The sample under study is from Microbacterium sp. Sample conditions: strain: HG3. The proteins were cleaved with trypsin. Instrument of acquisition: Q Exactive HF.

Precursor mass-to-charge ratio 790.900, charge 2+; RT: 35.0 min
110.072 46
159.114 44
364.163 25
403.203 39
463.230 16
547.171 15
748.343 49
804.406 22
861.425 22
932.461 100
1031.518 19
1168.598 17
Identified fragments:
932.461: y9
748.343: y7
110.072: imm(H)
159.114: a2
403.203: y4
364.163: internal-PEH
861.425: y8
1031.518: y10
1168.598: y11
463.230: internal-VPEH
Sequences that fit:
1. SVPEHVAIVMDGNGR, 90%
Elemental formula: C66H109N21O22S
Calculated mass: 1579.7777 Da
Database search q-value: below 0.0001
From protein: Isoprenyl transferase (RSA3_02150, A0A147FBW5)